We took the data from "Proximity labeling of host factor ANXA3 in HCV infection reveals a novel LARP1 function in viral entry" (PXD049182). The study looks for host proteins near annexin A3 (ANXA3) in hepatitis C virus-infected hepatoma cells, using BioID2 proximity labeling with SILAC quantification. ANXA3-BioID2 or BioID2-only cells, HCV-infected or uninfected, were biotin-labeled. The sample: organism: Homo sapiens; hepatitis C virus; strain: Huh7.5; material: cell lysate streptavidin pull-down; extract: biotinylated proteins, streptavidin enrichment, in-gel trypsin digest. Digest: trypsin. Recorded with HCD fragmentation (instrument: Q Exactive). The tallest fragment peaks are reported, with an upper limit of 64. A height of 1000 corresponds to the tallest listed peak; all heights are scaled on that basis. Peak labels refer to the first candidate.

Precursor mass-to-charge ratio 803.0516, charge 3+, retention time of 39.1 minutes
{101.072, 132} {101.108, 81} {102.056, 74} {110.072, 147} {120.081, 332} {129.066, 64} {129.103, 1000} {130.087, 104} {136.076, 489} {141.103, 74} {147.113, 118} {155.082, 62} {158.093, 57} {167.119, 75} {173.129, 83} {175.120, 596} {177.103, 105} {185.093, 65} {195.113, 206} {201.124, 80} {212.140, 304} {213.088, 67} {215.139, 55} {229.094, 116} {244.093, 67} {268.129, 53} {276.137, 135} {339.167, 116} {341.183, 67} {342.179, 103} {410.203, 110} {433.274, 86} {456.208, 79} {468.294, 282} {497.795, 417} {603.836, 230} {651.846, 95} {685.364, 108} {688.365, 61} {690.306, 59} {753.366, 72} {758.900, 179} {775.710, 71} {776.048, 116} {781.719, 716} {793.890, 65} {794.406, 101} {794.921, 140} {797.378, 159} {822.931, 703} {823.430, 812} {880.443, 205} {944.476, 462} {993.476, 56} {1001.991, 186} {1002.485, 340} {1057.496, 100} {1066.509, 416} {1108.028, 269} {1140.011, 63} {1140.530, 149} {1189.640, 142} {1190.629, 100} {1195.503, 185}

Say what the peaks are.
175.120 y1 +R; 468.294 y4 +PPV; 433.274 y7^2 +IQR; 497.795 y8^2 +E; 603.836 y10^2 +PD; 685.364 y11^2 +Y; 758.900 y12^2 +F; 822.931 y14^2 +GA; 880.443 y15^2 +D; 944.476 y17^2 +GA; 1001.991 y18^2 +D; 1066.509 y19^2 +E; 276.137 b2 +KM(ox); 158.093 y1-NH3; 1189.640 y10-NH3; 993.476 y18-NH3^2; 1057.496 y19-H2O^2; 212.140 b2-CH4SO; 341.183 b3-CH4SO; 456.208 b4-CH4SO; 101.108 a1; 781.719 precursor-CH4SO^3; 797.378 precursor-NH3^3; 129.066 int. GA; 167.119 int. PP-CO; 185.093 int. PD-CO; 195.113 int. PP; 213.088 int. PD; 244.093 int. DGA; 101.072 immonium Q; 102.056 immonium E; 120.081 immonium F; 136.076 immonium Y; 823.430 y14^2+i; 1002.485 y18^2+i

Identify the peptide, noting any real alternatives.
KM(ox)EDGADGAFYPDEIQRPPVR [confident, 99%]

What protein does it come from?
Isoform 2 of Tax1-binding protein 1 (TAX1BP1, Q86VP1-2, Homo sapiens), residues 601 to 621.